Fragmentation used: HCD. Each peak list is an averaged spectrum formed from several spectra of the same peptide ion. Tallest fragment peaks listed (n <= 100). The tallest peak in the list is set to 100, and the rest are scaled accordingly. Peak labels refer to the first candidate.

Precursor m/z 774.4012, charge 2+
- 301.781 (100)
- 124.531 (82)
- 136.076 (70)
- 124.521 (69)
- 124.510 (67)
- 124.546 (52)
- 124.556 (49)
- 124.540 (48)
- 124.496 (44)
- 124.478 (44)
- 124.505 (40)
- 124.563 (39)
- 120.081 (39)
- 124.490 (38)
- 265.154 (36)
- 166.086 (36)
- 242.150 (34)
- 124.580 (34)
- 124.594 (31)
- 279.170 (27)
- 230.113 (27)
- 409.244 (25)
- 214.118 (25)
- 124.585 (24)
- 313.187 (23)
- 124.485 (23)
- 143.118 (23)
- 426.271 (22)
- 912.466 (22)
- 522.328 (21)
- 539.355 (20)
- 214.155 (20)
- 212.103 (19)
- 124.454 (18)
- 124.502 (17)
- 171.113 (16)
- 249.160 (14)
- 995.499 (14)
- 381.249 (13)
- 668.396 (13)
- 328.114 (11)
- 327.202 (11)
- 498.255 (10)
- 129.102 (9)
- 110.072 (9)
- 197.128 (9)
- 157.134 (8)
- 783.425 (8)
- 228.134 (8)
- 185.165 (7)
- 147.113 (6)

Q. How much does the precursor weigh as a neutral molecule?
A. 1546.788 Da; that is (m/z − 1.00728) times 2.

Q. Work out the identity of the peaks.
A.
| m/z | ion |
|---|---|
| 166.086 | y1 +F |
| 265.154 | y2 +V |
| 242.150 | b2 +QL |
| 313.187 | b3 +A |
| 426.271 | b4 +L |
| 539.355 | b5 +I |
| 668.396 | b6 +E |
| 783.425 | b7 +D |
| 912.466 | b8 +E |
| 409.244 | b4-NH3 |
| 522.328 | b5-NH3 |
| 995.499 | b9-H2O |
| 214.155 | a2 |
| 120.081 | immonium F |

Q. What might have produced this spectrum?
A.
1. QLALIEDETQAAVF	near certain, 99%

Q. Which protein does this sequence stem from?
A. Uncharacterized protein YecF (yecF, P0AD07), residues 48 to 61.

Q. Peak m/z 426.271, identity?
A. It is b4 at m/z 426.271: the first 4 residues (QLAL), charge 1+.

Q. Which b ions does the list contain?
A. b2, b3, b4, b5, b6, b7 and b8.